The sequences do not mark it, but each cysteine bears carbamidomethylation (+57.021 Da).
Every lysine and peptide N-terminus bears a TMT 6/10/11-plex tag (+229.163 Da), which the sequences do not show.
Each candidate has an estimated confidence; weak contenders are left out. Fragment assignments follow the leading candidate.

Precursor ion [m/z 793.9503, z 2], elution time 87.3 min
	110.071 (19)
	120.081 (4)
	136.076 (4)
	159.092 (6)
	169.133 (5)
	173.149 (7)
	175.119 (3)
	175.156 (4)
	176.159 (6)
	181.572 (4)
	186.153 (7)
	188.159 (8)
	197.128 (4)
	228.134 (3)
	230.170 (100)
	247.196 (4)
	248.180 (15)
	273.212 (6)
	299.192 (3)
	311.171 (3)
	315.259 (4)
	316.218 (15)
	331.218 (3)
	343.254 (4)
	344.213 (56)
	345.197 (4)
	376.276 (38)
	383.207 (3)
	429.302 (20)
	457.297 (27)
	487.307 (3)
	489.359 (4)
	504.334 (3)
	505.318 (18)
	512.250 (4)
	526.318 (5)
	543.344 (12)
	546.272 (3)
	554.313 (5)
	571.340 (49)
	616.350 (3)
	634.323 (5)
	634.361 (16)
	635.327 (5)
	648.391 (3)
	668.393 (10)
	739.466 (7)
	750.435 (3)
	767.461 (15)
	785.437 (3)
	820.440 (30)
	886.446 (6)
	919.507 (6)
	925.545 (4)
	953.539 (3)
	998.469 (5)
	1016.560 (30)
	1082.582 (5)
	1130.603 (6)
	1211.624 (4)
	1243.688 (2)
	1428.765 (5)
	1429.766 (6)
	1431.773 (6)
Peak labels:
- 159.092: Imm-W
- 169.133: int(PV-CO)
- 197.128: int(PV)
- 228.134: int(LN)
- 230.170: tag ion
- 311.171: int(NPV)
- 316.218: a1
- 344.213: b1
- 376.276: y1
- 383.207: int(PVW)
- 429.302: a2
- 457.297: b2
- 487.307: y2-H2O
- 505.318: y2
- 512.250: int(PVWE)
- 543.344: a3
- 554.313: b3-NH3
- 571.340: b3
- 616.350: y3-H2O
- 634.361: y3
- 668.393: b4
- 739.466: a5
- 750.435: b5-NH3
- 767.461: b5
- 785.437: precursor-NH3++
- 820.440: y4
- 919.507: y5
- 925.545: a6
- 953.539: b6
- 1016.560: y6
- 1082.582: b7
- 1130.603: y7
- 1211.624: b8
- 1243.688: y8
Proposed sequence: NLNPVWEEK
Certainty: very strong, 99%
Alternatives: none found
Mods: only the fixed ones; Formula: C67[13C]8H117N15[15N]2O20; Calculated monoisotopic mass: 1585.8870 Da; Mass error: -0.6 ppm; Bonds covered: 8 of 8

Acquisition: The biological source of the sample is Mus musculus. Digestion of the proteins employed trypsin. Instrument: Orbitrap Eclipse (fragmentation by HCD).